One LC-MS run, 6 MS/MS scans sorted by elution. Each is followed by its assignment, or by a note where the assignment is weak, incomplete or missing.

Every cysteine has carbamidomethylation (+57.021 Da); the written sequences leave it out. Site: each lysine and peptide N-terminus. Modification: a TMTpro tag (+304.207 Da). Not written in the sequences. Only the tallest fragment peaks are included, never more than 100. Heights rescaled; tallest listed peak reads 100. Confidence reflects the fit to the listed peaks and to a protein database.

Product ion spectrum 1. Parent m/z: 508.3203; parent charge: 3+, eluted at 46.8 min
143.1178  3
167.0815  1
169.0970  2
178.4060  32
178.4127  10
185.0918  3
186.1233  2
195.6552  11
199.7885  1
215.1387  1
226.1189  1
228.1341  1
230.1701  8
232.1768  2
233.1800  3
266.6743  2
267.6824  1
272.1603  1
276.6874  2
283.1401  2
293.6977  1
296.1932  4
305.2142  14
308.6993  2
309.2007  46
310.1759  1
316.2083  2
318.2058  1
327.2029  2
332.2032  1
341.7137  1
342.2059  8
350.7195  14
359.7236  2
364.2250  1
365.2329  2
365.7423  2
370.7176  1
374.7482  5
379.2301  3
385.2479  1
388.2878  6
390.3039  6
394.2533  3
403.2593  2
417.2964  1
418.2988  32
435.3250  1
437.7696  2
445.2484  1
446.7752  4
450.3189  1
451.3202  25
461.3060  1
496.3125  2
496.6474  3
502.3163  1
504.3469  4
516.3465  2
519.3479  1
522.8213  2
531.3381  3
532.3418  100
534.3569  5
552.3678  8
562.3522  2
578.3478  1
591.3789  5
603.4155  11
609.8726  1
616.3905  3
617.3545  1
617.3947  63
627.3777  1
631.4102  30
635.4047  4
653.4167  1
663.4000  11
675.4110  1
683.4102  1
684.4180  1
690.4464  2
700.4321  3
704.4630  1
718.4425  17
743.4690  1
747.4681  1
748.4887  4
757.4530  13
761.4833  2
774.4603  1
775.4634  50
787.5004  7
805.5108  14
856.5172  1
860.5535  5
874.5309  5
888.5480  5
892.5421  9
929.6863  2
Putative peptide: no confident match

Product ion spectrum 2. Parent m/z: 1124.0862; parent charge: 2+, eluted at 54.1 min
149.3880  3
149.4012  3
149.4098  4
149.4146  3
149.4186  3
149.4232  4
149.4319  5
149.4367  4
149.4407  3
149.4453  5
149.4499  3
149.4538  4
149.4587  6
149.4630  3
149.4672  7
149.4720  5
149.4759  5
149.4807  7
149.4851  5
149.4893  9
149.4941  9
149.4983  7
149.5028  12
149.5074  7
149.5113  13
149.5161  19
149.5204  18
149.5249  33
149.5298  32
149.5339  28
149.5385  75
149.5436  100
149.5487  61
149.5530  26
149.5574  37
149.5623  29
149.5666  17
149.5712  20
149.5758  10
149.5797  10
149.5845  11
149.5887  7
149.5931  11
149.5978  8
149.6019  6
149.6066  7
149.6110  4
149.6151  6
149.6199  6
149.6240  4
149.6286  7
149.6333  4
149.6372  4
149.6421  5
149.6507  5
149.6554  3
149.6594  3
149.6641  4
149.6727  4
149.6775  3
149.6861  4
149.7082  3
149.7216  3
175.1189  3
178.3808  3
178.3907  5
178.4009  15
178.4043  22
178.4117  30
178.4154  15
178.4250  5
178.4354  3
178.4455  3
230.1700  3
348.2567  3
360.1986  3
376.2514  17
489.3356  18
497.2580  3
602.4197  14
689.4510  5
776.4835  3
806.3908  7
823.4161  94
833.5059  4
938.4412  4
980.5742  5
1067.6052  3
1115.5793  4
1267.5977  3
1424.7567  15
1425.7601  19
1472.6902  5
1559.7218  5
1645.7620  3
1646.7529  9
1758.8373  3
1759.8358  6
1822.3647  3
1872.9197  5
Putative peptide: ALLSSGFSLEDPQTHANR (prob. 0.99)
Annotated peaks: y1 175.1189; y3 360.1986; y4 497.2580; y7 823.4161; y8 938.4412; y11 1267.5977; y15 1645.7620; y16 1758.8373; b1 376.2514; b2 489.3356; b3 602.4197; b4 689.4510; b5 776.4835; b6 833.5059; b7 980.5742; b8 1067.6052; b11 1424.7567; y7-17 806.3908; a1 348.2567; precursor-17(2+) 1115.5793; b11 13C 1425.7601; y16 13C 1759.8358

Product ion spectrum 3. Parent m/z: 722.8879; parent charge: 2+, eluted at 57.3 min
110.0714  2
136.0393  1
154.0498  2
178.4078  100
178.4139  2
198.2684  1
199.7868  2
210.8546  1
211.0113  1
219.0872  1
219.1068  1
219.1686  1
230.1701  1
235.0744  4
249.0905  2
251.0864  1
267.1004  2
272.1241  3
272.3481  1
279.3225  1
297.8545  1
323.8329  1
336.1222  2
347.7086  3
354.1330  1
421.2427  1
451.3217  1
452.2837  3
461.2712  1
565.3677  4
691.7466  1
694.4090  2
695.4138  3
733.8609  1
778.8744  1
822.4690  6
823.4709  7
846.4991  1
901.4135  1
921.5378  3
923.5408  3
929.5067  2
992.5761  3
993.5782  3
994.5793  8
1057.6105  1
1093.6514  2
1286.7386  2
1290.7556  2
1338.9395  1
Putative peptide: FIEQVAVSM[+15.9949]T (prob. 0.90)
Annotated peaks: y2 267.1004; y3 354.1330; b1 452.2837; b2 565.3677; b3 694.4090; b4 822.4690; b5 921.5378; b6 992.5761; y2-18 249.0905; y3-18 336.1222; b6 13C 993.5782

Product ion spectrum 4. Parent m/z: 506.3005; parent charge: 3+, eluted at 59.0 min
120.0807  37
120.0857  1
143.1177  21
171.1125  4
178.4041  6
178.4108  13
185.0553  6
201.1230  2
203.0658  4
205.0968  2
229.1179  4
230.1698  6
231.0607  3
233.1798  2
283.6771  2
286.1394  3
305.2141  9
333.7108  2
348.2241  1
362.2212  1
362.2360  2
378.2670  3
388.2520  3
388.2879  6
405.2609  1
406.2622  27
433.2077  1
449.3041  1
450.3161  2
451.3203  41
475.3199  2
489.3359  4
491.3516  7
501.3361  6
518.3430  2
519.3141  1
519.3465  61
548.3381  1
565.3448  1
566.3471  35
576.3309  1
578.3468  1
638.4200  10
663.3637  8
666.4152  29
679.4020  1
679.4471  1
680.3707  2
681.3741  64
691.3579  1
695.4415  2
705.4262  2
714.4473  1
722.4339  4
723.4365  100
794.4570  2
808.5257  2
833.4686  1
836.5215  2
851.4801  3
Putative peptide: TLFGIDDK (prob. 0.99)
Annotated peaks: y1 451.3203; y2 566.3471; y2(2+) 283.6771; y3 681.3741; y4 794.4570; y5 851.4801; b1 406.2622; b2 519.3465; b3 666.4152; b4 723.4365; b5 836.5215; y2-18 548.3381; y3-18 663.3637; y5-18 833.4686; b2-18 501.3361; b4-18 705.4262; a1 378.2670; a2 491.3516; a3 638.4200; a4 695.4415; a5 808.5257; internal GI-28 143.1177; internal GI 171.1125; internal ID-28 201.1230; internal DD-28 203.0658; internal FG 205.0968; internal ID 229.1179; internal DD 231.0607; internal GID 286.1394; internal FGID 433.2077; F immonium 120.0807; intact tag 305.2141

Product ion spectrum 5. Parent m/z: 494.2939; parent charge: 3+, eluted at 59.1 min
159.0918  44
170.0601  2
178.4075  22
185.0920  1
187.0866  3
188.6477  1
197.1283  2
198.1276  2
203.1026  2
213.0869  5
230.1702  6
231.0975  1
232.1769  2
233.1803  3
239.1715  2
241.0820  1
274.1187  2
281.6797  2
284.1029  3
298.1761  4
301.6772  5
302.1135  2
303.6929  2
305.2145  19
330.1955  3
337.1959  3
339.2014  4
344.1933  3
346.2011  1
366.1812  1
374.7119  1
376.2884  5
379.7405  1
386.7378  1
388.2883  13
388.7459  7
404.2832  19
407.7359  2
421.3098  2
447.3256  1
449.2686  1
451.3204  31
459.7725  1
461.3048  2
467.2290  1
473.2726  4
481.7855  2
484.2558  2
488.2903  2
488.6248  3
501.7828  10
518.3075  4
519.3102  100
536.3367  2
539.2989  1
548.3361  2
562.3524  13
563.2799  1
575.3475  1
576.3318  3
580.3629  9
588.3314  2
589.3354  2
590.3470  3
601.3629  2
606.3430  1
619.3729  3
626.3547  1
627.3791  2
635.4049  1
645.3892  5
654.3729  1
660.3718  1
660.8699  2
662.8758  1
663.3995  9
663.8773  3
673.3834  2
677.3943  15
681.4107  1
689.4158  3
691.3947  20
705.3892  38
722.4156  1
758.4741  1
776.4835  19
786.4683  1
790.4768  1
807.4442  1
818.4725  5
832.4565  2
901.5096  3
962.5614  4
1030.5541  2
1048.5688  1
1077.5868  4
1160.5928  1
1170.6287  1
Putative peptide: VDWLT[-18.0106]EK (prob. 0.85); or VDWLTE[-18.0106]K (prob. 0.05)
Localization is not certain.
Annotated peaks (first sequence): y1 451.3204; y2 580.3629; y3 663.3995; y4 776.4835; y4(2+) 388.7459; y5 962.5614; y5(2+) 481.7855; y6 1077.5868; y6(2+) 539.2989; b1 404.2832; b2 519.3102; b3 705.3892; b4 818.4725; b5 901.5096; b6 1030.5541; y2-18 562.3524; y2-18(2+) 281.6797; y3-18 645.3892; y4-18 758.4741; y4-18(2+) 379.7405; y5-17(2+) 473.2726; a1 376.2884; a3 677.3943; a4 790.4768; precursor-18(3+) 488.2903; internal T[-18.0106]E-28 185.0920; internal LT[-18.0106] 197.1283; internal T[-18.0106]E 213.0869; internal DW-28 274.1187; internal DW 302.1135; W immonium 159.0918; intact tag 305.2145; precursor-18(3+) 13C 488.6248

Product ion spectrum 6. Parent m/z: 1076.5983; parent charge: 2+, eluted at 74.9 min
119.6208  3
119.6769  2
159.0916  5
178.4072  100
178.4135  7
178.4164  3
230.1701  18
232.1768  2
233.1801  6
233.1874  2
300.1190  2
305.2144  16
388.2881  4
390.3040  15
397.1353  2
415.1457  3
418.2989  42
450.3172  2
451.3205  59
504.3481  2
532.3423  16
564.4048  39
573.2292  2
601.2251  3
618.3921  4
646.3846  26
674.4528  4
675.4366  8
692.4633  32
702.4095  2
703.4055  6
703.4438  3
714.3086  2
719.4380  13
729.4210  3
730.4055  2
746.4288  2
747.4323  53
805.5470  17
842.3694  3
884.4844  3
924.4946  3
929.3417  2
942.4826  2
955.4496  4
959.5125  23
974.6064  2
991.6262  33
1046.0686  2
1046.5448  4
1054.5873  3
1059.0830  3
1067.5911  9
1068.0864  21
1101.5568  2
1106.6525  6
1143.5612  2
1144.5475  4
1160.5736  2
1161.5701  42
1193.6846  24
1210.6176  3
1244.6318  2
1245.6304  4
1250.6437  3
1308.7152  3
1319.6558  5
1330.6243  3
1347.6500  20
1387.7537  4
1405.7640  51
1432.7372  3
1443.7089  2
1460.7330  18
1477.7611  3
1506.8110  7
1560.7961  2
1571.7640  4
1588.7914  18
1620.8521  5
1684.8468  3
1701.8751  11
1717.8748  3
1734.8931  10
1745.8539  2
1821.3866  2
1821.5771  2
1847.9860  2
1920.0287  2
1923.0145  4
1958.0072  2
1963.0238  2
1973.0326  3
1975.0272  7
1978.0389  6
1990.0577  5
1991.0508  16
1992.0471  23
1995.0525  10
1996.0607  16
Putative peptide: LNNTPDSDWLQLK (prob. 0.99)
Annotated peaks: y1 451.3205; y2 564.4048; y3 692.4633; y4 805.5470; y5 991.6262; y6 1106.6525; y7 1193.6846; y8 1308.7152; y9 1405.7640; y10 1506.8110; y11 1620.8521; y12 1734.8931; b1 418.2989; b2 532.3423; b3 646.3846; b4 747.4323; b6 959.5125; b7 1046.5448; b8 1161.5701; b9 1347.6500; b10 1460.7330; b11 1588.7914; b12 1701.8751; y3-18 674.4528; y3-17 675.4366; y5-17 974.6064; y9-18 1387.7537; y12-17 1717.8748; b4-18 729.4210; b4-17 730.4055; b6-17 942.4826; b8-18 1143.5612; b8-17 1144.5475; b9-17 1330.6243; b10-17 1443.7089; b11-17 1571.7640; b12-17 1684.8468; a1 390.3040; a2 504.3481; a3 618.3921; a4 719.4380; a9 1319.6558; a10 1432.7372; a11 1560.7961; precursor-18(2+) 1067.5911; precursor-17(2+) 1068.0864; internal PDS 300.1190; internal PDSD 415.1457; internal PDSDW 601.2251; internal PDSDWL 714.3086; W immonium 159.0916; intact tag 305.2144

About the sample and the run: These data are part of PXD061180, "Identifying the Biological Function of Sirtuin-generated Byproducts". Source species: Homo sapiens. Sample conditions: strain: HCT116; material: cell lysate; extract: soluble fraction after 48-58 °C heat gradient; multiplexed treatments: water control, O-acetyl-ADP-ribose, ADP-ribose, nicotinamide, NAD, AMP (1 mM each). Protein cleavage by trypsin. Spectra were recorded on Orbitrap Fusion Lumos using HCD fragmentation.